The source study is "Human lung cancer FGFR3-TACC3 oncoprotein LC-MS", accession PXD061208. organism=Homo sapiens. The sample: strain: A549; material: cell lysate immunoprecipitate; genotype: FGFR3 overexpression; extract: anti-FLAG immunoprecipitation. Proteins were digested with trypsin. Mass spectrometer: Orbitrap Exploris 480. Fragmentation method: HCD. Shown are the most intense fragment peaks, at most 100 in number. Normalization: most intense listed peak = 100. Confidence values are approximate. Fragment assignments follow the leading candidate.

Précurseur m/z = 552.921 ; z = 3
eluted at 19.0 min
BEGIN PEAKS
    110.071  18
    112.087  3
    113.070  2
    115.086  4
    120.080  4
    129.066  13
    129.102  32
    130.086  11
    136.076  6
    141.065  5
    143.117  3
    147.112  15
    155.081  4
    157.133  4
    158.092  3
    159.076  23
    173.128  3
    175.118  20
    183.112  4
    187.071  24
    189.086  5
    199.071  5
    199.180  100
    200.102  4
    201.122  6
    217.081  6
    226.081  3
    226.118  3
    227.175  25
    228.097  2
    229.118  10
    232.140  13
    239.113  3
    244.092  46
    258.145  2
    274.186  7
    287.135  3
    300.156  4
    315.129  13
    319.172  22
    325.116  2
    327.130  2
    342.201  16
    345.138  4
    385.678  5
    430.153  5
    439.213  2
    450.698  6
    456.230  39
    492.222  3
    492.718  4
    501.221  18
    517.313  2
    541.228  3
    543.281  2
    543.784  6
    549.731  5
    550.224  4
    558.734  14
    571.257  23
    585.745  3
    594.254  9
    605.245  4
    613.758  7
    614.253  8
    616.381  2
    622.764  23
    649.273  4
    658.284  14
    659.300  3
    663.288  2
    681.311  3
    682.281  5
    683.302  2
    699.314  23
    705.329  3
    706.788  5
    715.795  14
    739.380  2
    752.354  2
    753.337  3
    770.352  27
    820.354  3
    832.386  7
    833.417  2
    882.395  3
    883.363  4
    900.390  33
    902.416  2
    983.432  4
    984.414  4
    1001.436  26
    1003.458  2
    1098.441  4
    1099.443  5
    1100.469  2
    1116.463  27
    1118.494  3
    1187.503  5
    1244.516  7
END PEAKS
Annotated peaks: none
Hits: no confident match